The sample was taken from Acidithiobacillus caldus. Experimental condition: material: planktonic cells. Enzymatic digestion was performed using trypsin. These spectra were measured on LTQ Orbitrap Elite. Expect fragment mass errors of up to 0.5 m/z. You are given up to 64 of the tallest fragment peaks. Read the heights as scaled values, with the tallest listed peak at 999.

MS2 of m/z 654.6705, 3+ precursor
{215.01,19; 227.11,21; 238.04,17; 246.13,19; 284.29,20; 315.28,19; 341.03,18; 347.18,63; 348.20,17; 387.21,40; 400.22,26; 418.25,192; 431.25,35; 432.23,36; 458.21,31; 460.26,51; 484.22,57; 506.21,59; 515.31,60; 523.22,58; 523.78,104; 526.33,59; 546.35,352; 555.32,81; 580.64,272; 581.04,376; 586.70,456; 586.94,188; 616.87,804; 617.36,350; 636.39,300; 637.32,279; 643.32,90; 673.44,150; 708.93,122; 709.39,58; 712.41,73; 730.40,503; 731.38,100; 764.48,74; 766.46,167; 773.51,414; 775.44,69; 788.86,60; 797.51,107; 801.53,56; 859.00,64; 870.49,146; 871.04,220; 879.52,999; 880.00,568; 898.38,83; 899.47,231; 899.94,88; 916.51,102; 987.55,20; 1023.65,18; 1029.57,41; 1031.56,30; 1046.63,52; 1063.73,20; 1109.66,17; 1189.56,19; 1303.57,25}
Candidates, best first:
* GFPEWLSVDSANLQATVK (99%)
PTMs: none
Formula: C89H136N22O28
Calculated monoisotopic mass: 1960.9894 Da
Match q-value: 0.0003
Species: Acidithiobacillus caldus
Marked peaks:
y3+	347.18
y7++	387.21
y4-H2O+	400.22
y4+	418.25
b4+	431.25
y10++	523.78
y5+	546.35
y12++	616.87
b5+	617.36
b12-H2O++	643.32
y13++	673.44
b13++	708.93
b6-H2O+	712.41
b6+	730.40
b6+ isotope	731.38
y14++	766.46
y7+	773.51
b16++	859.00
y16-H2O++	870.49
y16++	879.52
b17-H2O++ or b8-NH3+	899.47
b8+	916.51
y10-NH3+	1029.57
b9+	1031.56
y10+	1046.63
b11+	1189.56
b12+	1303.57